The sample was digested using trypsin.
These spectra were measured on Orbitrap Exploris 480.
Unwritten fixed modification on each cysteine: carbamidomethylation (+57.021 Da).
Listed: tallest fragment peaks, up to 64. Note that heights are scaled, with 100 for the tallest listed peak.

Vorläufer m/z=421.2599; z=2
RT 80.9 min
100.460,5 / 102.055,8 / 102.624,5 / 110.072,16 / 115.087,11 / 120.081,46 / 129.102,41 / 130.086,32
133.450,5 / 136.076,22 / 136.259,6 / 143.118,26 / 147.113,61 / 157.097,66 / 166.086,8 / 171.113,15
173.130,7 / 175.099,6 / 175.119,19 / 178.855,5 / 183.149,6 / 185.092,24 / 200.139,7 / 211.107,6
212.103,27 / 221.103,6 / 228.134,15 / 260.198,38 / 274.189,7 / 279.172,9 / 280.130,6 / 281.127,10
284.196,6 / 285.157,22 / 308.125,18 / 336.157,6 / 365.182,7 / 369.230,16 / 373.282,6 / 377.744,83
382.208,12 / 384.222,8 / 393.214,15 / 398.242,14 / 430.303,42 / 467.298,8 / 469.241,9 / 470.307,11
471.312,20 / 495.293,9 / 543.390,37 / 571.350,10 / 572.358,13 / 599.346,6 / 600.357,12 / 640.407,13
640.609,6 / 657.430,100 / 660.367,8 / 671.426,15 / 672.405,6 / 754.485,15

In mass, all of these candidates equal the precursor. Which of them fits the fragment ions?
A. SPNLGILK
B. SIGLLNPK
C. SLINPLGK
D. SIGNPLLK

Option A.

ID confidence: 0.99
Ions assigned:
ion	m/z
y1-H2O	129.10
y1-NH3	130.09
int. LG-CO	143.12
y1	147.11
a2	157.10
int. LG	171.11
b2	185.09
int. NL-CO	200.14
int. PN	212.10
int. NL	228.13
y2	260.20
b3-H2O	281.13
int. LGI	284.20
int. NLG	285.16
y7-NH3++	369.23
y3	373.28
y7++	377.74
int. PNLG	382.21
int. NLGI	398.24
y4	430.30
b5	469.24
int. PNLGI	495.29
y5	543.39
y6-NH3	640.41
y6	657.43
y7	754.49